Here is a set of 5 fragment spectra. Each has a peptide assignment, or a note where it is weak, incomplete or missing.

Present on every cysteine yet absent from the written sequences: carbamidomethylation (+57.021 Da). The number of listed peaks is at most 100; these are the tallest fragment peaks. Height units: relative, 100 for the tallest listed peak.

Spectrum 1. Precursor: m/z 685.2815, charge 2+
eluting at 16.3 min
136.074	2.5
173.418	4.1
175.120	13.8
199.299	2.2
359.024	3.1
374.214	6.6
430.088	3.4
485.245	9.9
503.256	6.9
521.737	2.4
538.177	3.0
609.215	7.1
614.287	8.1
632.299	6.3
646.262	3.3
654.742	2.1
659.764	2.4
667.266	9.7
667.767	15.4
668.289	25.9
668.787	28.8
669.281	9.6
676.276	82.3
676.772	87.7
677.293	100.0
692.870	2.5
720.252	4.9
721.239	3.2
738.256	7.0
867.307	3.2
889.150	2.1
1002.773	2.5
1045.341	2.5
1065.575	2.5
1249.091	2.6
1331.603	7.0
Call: QLEEAEEEAQR + a calcium ion in place of two protons (+37.947 Da) (site open)
Assignment confidence: 0.90
Precursor neutral mass: 1368.548 Da
Assignments: 175.120 (y1); 374.214 (y3); 503.256 (y4); 632.299 (y5); 538.177 (b4); 609.215 (b5); 738.256 (b6); 867.307 (b7); 485.245 (y4-H2O); 614.287 (y5-H2O); 720.252 (b6-H2O); 721.239 (b6-NH3); 676.276 (parent-H2O²⁺); 676.772 (parent-NH3²⁺)

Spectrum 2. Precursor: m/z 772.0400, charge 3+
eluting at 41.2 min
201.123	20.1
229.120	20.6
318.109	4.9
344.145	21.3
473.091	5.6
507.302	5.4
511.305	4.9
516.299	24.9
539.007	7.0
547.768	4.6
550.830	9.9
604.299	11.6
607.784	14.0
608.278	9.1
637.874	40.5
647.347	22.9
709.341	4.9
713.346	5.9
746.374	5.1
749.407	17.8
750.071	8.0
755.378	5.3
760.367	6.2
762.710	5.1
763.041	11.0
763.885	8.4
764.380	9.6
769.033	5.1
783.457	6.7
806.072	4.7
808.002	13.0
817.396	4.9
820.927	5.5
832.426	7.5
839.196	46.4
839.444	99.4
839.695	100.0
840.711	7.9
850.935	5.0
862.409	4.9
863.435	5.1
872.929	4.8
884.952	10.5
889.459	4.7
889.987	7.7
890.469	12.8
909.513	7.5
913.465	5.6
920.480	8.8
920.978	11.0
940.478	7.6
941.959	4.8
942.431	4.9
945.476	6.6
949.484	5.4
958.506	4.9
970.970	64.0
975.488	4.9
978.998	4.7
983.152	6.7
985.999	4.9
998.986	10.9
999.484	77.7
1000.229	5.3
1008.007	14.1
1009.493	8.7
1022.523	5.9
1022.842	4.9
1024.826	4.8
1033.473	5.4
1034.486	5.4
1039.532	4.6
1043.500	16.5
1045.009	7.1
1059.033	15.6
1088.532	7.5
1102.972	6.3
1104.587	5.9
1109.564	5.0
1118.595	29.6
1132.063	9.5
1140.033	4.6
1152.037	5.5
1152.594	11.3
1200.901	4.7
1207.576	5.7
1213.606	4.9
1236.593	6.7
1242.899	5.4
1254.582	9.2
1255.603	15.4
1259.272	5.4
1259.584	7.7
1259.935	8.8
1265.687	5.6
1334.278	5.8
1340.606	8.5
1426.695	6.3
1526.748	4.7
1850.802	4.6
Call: VEDMAELTCLNEAS[+27.9949]VLHNLK
Assignment confidence: 0.35
Precursor neutral mass: 2313.098 Da
Assignments: 511.305 (y4); 909.513 (y8); 1152.594 (y10); 1265.687 (y11); 1526.748 (y13); 763.885 (y13²⁺); 884.952 (y15²⁺); 920.480 (y16²⁺); 985.999 (y17²⁺); 1043.500 (y18²⁺); 229.120 (b2); 344.145 (b3); 755.378 (y13-NH3²⁺); 1034.486 (y18-H2O²⁺); 201.123 (a2); 764.380 (y13²⁺ isotope); 920.978 (y16²⁺ isotope)

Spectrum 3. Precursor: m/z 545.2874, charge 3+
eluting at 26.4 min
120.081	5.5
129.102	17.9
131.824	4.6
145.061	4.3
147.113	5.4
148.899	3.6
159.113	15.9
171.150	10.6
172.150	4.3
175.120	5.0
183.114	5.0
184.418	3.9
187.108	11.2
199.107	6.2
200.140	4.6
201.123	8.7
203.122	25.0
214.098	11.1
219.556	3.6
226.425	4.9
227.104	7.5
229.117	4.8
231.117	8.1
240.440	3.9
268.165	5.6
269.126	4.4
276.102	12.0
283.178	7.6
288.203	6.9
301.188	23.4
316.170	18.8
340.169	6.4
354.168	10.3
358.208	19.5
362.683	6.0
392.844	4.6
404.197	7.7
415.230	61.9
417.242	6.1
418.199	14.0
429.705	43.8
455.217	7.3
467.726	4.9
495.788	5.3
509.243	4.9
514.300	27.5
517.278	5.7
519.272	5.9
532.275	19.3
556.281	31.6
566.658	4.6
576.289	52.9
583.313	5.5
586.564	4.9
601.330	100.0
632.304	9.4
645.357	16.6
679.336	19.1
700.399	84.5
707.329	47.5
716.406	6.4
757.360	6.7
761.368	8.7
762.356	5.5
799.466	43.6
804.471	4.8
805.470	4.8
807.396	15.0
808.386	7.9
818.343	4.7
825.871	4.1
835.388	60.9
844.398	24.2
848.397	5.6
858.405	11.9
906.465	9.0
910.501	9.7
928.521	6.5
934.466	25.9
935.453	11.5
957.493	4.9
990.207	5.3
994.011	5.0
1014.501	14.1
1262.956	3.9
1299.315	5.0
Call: GR[+14.0157]GSFGMQVVSVGGPGK
Assignment confidence: 0.80
Precursor neutral mass: 1632.840 Da
Assignments: 147.113 (y1); 301.188 (y3); 358.208 (y4); 415.230 (y5); 514.300 (y6); 601.330 (y7); 700.399 (y8); 799.466 (y9); 519.272 (b5); 576.289 (b6); 707.329 (b7); 354.168 (b7²⁺); 835.388 (b8); 418.199 (b8²⁺); 934.466 (b9); 129.102 (y1-H2O); 187.108 (y2-NH3); 283.178 (y3-H2O); 910.501 (y10-NH3); 679.336 (a7); 807.396 (a8); 906.465 (a9); 145.061 (internal-GS); 269.126 (internal-GGPG); 120.081 (imm(F))

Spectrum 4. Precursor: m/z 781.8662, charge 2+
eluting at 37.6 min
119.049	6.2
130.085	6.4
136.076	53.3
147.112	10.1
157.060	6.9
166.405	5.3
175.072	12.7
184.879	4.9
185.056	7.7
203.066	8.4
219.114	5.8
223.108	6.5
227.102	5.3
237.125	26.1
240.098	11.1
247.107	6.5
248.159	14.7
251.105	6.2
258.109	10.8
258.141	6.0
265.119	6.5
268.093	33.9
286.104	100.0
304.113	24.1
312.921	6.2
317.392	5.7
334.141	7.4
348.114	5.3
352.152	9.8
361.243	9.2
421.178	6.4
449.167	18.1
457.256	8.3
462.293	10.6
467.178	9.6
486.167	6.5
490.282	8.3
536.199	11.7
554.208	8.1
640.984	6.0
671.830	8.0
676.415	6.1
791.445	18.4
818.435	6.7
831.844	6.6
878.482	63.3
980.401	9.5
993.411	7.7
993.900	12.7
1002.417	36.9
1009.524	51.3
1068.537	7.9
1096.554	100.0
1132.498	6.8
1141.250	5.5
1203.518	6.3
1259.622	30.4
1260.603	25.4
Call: DSTYSMSS[+27.9949]TLTLTK
Assignment confidence: 0.80
Precursor neutral mass: 1561.718 Da
Assignments: 147.112 (y1); 248.159 (y2); 361.243 (y3); 462.293 (y4); 676.415 (y6); 791.445 (y7); 878.482 (y8); 1009.524 (y9); 1096.554 (y10); 1259.622 (y11); 203.066 (b2); 304.113 (b3); 467.178 (b4); 554.208 (b5); 130.085 (y1-NH3); 671.830 (y12-H2O²⁺); 185.056 (b2-H2O); 286.104 (b3-H2O); 449.167 (b4-H2O); 536.199 (b5-H2O); 175.072 (a2); 223.108 (internal-YS-CO); 237.125 (internal-TY-CO); 247.107 (internal-TY-H2O); 251.105 (internal-YS); 265.119 (internal-TY); 334.141 (internal-STY-H2O); 352.152 (internal-STY); 136.076 (imm(Y))

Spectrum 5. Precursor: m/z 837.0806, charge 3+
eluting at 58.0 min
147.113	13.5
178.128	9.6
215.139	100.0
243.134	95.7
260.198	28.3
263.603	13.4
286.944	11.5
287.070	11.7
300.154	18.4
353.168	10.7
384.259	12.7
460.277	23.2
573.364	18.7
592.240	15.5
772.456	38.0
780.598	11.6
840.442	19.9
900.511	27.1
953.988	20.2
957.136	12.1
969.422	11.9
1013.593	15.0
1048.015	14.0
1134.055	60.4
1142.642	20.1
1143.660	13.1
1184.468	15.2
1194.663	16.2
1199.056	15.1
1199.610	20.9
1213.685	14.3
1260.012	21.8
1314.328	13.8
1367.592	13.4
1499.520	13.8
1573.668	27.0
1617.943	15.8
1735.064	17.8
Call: LEGDSTDLSDQIAELQAQIAELK plus a sodium ion in place of a proton (+21.982 Da), site not determined
Assignment confidence: 0.90
Precursor neutral mass: 2508.220 Da
Assignments: 147.113 (y1); 260.198 (y2); 460.277 (y4); 573.364 (y5); 772.456 (y7); 900.511 (y8); 1013.593 (y9); 1142.642 (y10); 1213.685 (y11); 953.988 (y17²⁺); 1048.015 (y19²⁺); 1134.055 (y21²⁺); 243.134 (b2); 300.154 (b3); 1367.592 (b13); 215.139 (a2)

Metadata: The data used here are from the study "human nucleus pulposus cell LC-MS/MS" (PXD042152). The sample originates from Homo sapiens. Co-immunoprecipitation proteomics in human nucleus pulposus cells to find interaction partners and lysine methylation of proteins regulating TFEB activity, such as PPP1CA and the methyltransferase SUV39H2, in intervertebral disc degeneration. One antibody pull-down was compared with an IgG control pull-down. The digestion used trypsin. Instrument: Q Exactive; fragmentation: HCD.